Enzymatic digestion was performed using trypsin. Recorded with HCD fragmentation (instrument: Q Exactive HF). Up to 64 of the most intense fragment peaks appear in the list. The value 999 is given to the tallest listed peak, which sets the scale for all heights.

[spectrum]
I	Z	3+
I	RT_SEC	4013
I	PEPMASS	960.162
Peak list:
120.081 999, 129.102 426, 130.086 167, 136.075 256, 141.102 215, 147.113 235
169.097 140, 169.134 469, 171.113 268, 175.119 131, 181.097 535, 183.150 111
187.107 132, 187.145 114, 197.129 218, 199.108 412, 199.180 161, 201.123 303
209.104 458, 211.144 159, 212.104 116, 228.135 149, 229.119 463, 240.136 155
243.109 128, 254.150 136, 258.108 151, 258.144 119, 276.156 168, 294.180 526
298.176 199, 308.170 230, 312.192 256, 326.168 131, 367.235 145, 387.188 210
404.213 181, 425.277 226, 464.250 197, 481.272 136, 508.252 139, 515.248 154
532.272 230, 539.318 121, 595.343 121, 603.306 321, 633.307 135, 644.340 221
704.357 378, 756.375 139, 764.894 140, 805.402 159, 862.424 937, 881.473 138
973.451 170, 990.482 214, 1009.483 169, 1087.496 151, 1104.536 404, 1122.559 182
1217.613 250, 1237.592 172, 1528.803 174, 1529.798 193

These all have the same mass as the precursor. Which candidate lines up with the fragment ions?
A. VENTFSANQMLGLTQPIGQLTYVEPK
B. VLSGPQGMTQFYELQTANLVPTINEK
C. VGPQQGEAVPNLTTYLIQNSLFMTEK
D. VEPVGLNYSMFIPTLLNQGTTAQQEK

VEPVGLNYSMFIPTLLNQGTTAQQEK, listed as D. b and y ions matched in the spectrum: 3 for A, 2 for B, 4 for C and 17 for D.

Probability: 99%
Identified fragments: 147.113 [y1] | 276.156 [y2] | 404.213 [y3] | 532.272 [y4] | 603.306 [y5] | 704.357 [y6] | 805.402 [y7] | 862.424 [y8] | 990.482 [y9] | 1104.536 [y10] | 1217.613 [y11] | 1528.803 [y14] | 764.894 [y14++] | 229.119 [b2] | 326.168 [b3] | 595.343 [b6] | 1237.592 [b11] | 129.102 [y1-H2O] | 130.086 [y1-NH3] | 258.144 [y2-H2O] | 387.188 [y3-NH3] | 515.248 [y4-NH3] | 973.451 [y9-NH3] | 1087.496 [y10-NH3] | 756.375 [y14-NH3++] | 464.250 [b5-H2O] | 201.123 [a2] | 298.176 [a3] | 169.134 [int PV-CO] | 171.113 [int GL] | 181.097 [int PT-H2O] | 183.150 [int IP-CO] | 197.129 [int PV] | 199.108 [int PT] | 211.144 [int IP] | 228.135 [int LN] | 243.109 [int NQ] | 254.150 [int PVG] | 258.108 [int QE] | 294.180 [int IPT-H2O] | 312.192 [int IPT] | 367.235 [int PVGL] | 425.277 [int IPTL] | 539.318 [int PTLLN] | 644.340 [int PVGLNY] | 120.081 [imm F] | 136.075 [imm Y] | 1529.798 [y14 isotope]